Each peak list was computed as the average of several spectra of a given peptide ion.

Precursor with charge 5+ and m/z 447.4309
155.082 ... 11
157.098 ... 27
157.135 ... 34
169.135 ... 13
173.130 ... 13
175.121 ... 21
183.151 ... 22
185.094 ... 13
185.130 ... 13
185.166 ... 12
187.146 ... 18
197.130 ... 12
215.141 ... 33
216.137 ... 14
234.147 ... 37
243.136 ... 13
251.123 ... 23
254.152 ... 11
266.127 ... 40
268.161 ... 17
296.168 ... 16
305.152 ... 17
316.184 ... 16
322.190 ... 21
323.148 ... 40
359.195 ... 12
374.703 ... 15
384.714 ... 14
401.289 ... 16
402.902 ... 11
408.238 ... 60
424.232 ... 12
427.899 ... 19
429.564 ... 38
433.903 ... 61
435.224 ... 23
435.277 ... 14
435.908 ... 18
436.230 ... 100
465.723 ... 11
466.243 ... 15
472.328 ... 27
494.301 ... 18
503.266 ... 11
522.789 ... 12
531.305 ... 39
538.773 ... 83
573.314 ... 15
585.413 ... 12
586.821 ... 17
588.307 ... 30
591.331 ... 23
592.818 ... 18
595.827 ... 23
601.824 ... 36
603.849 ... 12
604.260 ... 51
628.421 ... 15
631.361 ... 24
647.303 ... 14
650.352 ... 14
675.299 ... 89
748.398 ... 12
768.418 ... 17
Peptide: AIC[+57.0215]KSCAISPGTLYHHFISK (confident)
Calculated monoisotopic mass: 2232.1184 Da
Explained intensity: 27%
Bond coverage: 10 of 19
Source protein: HTH-type transcriptional regulator UidR (uidR, P0ACT6)
Protein positions: 36-55
Protein's organism: Escherichia coli
Residues the ladder does not order: A1-I2, C3-S9, F17-I18, S19-K20
Annotated peaks:
155.082 ... 11 <unknown>
157.098 ... 27 <unknown>
157.135 ... 34 <a2+>
169.135 ... 13 <unknown>
173.130 ... 13 <unknown>
175.121 ... 21 <unknown>
183.151 ... 22 <unknown>
185.094 ... 13 <unknown>
185.130 ... 13 <b2+>
185.166 ... 12 <unknown>
187.146 ... 18 <unknown>
197.130 ... 12 <unknown>
215.141 ... 33 <unknown>
216.137 ... 14 <y2-H2O+>
234.147 ... 37 <y2+>
243.136 ... 13 <unknown>
251.123 ... 23 <unknown>
254.152 ... 11 <unknown>
266.127 ... 40 <unknown>
268.161 ... 17 <unknown>
296.168 ... 16 <unknown>
305.152 ... 17 <unknown>
316.184 ... 16 <y5++>
322.190 ... 21 <unknown>
323.148 ... 40 <b6-H2O++>
359.195 ... 12 <unknown>
374.703 ... 15 <unknown>
384.714 ... 14 <y6++>
401.289 ... 16 <unknown>
402.902 ... 11 <unknown>
408.238 ... 60 <unknown>
424.232 ... 12 <unknown>
427.899 ... 19 <unknown>
429.564 ... 38 <unknown>
433.903 ... 61 <y11+++>
435.224 ... 23 <int. GTLY>
435.277 ... 14 <unknown>
435.908 ... 18 <unknown>
436.230 ... 100 <unknown>
465.723 ... 11 <unknown>
466.243 ... 15 <y7++>
472.328 ... 27 <unknown>
494.301 ... 18 <y4+>
503.266 ... 11 <unknown>
522.789 ... 12 <y8++>
531.305 ... 39 <unknown>
538.773 ... 83 <unknown>
573.314 ... 15 <y9++>
585.413 ... 12 <unknown>
586.821 ... 17 <unknown>
588.307 ... 30 <unknown>
591.331 ... 23 <unknown>
592.818 ... 18 <y10-H2O++>
595.827 ... 23 <unknown>
601.824 ... 36 <y10++>
603.849 ... 12 <unknown>
604.260 ... 51 <unknown>
628.421 ... 15 <unknown>
631.361 ... 24 <y5+>
647.303 ... 14 <unknown>
650.352 ... 14 <y11++>
675.299 ... 89 <unknown>
748.398 ... 12 <unknown>
768.418 ... 17 <y6+>

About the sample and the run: Sample source (organism): Escherichia coli. The fragmentation method was HCD.